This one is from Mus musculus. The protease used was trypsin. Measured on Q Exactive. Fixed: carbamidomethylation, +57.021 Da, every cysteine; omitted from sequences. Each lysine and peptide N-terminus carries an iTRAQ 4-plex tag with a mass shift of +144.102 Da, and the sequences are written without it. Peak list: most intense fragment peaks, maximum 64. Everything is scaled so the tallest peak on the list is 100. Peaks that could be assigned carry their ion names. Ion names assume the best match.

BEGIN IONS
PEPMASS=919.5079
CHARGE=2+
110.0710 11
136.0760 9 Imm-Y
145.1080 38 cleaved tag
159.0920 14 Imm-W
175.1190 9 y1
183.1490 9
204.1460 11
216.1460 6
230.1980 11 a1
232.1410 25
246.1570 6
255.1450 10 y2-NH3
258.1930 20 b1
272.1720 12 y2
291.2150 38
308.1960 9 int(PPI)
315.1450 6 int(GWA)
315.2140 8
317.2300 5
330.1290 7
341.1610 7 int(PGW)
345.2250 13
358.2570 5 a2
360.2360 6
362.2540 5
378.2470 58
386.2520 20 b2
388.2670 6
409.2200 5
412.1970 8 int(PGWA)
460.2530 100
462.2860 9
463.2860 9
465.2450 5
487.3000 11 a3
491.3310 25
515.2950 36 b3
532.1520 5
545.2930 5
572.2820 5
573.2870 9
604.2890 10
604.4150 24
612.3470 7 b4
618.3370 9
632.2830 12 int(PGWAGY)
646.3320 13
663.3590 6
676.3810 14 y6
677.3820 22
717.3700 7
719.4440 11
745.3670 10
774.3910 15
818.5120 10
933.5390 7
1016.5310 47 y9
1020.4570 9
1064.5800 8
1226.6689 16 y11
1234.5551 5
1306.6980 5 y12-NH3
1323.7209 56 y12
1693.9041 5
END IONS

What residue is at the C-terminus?
Arginine (R)

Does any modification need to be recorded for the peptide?
No, none to report.

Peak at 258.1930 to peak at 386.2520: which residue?
Observed 128.0590, residue mass 128.0586, matched to glutamine (Q).

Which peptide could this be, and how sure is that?
LQEPPIPGWAGYLPR
Conf.: very strong, 99%

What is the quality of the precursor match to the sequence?
The deviation from the calculated m/z of 919.5077 is +0.2 ppm.

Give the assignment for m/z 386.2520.
The signal at m/z 386.2520 is annotated b2: the first 2 residues (LQ), charge 1+.

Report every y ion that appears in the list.
y1, y2, y6, y9, y11 and y12.

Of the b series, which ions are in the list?
b1, b2, b3 and b4.